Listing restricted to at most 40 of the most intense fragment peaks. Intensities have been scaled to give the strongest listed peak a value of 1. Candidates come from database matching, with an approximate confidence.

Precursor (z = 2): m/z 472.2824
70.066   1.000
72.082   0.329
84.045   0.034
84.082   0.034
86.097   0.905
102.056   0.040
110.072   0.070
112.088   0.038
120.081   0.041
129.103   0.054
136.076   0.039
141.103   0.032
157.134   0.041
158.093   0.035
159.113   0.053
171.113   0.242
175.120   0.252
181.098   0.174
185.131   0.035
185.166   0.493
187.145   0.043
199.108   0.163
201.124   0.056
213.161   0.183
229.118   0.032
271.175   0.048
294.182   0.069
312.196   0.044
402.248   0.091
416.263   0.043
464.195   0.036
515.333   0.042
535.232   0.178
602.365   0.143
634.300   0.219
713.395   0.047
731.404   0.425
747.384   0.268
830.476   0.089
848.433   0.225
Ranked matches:
- IVESLGLGR 0.99
Chemical formula: C41H74N12O13 | Protein: DUF2795 domain-containing protein (SRIMR7_36680, A0ABY3ZBM1) | Location: 123-131 | Species: Streptomyces rimosus | Residues whose order the peaks leave open: G6-G8
Labelled peaks:
86.097	L/I immonium
185.166	a2
731.404	y7
72.082	V immonium
175.120	y1
171.113	internal LG
213.161	b2
602.365	y6
402.248	y4
830.476	y8
201.124	internal SL
713.395	y7-H2O
515.333	y5
102.056	E immonium
112.088	R-NH3 immonium
158.093	y1-NH3
84.045	E-H2O immonium
229.118	internal VE

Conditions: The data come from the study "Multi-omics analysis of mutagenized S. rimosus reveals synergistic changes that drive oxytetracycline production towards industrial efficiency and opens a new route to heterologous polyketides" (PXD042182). Derived from Streptomyces rimosus subsp. rimosus. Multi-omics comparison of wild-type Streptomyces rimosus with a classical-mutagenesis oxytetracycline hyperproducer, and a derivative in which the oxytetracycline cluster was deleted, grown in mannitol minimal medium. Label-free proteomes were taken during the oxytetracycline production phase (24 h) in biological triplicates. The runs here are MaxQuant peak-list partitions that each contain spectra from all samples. The protease here was trypsin. Note that the instrument was Q Exactive HF. These are deconvoluted peaks, so an ion of higher charge, the precursor included, can appear at its 1+ m/z.